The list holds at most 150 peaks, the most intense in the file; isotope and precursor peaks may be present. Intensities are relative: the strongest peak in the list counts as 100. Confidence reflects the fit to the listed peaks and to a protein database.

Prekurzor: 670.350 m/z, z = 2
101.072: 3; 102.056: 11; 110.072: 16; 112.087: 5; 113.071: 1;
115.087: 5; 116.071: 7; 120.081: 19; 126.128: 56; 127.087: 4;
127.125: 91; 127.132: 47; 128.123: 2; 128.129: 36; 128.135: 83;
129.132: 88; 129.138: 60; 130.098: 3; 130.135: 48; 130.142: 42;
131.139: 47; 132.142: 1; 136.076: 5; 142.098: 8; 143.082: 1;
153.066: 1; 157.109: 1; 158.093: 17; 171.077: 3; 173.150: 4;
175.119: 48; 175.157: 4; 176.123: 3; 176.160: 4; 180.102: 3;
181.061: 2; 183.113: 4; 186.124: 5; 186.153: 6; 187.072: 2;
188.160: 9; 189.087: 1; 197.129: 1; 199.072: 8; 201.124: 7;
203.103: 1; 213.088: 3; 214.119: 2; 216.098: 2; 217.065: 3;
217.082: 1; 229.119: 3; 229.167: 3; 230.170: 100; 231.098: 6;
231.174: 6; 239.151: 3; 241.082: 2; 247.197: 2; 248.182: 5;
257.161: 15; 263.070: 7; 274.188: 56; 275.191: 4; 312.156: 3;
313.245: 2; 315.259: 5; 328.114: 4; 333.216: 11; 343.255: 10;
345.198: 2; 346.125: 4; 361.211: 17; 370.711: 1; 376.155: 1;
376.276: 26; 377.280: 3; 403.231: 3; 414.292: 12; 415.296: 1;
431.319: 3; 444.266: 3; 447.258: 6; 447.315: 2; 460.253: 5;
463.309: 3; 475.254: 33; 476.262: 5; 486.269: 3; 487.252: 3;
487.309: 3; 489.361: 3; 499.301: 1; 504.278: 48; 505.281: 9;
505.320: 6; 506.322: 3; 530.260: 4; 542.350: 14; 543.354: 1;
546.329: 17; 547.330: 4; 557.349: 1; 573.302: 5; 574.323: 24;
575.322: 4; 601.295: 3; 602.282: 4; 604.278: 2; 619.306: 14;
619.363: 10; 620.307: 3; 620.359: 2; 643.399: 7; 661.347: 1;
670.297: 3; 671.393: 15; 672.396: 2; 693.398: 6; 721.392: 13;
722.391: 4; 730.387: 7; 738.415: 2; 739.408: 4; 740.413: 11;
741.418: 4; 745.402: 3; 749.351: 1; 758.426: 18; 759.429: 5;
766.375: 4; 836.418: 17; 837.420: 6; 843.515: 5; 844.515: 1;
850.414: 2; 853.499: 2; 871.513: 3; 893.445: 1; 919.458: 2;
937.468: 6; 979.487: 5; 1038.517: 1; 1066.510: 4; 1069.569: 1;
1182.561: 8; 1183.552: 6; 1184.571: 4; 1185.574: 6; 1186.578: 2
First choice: [TMT6plex]-MNVFN[Deamidated]TEVR (very strong, 99%)
PTMs: a TMT 6/10/11-plex tag on the N-terminus and deamidation on N5
Elemental formula: C55[13C]4H95N14[15N]O18S
Bond coverage: 8 of 8
Protein match: Sarcoplasmic/endoplasmic reticulum calcium ATPase 1 (Atp2a1, Q8R429)
Position in protein: 452-460
Species: Mus musculus
Peak labels:
102.056  immonium E
112.087  immonium R-NH3
120.081  immonium F
126.128  reporter
127.125  reporter
127.132  reporter
128.123  reporter
128.129  reporter
128.135  reporter
129.132  reporter
129.138  reporter
130.135  reporter
130.142  reporter
131.139  reporter
132.142  reporter isotope
157.109  y1-H2O
158.093  y1-NH3
175.119  y1
176.123  y1 isotope
186.124  internal-NV-CO
189.087  internal-N[Deamidated]T-CO
199.072  internal-N[Deamidated]T-H2O
201.124  internal-EV-CO
203.103  internal-TE-CO
213.088  internal-TE-H2O
214.119  internal-NV
217.082  internal-N[Deamidated]T
229.119  internal-EV
230.170  tag ion
231.098  internal-TE
231.174  tag ion isotope
257.161  y2-NH3
274.188  y2
275.191  y2 isotope
328.114  internal-N[Deamidated]TE-H2O
333.216  a1
346.125  internal-N[Deamidated]TE
361.211  b1
403.231  y3
447.258  a2
475.254  b2
476.262  b2 isotope
486.269  y4-H2O
487.252  y4-NH3
504.278  y4
505.281  y4 isotope
546.329  a3
547.330  a3 isotope
574.323  b3
575.322  b3 isotope
601.295  y5-H2O
602.282  y5-NH3
619.306  y5
620.307  y5 isotope
661.347  parent-H2O(2+)
693.398  a4
721.392  b4
722.391  b4 isotope
749.351  y6-NH3
766.375  y6
836.418  b5
837.420  b5 isotope
919.458  b6-H2O
937.468  b6
979.487  y8
1038.517  a7
1066.510  b7

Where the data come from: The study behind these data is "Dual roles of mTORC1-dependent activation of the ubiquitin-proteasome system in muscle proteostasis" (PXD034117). Sample from Mus musculus. The sample: material: skeletal muscle. The digesting enzyme was trypsin. Spectrometer: Q Exactive HF.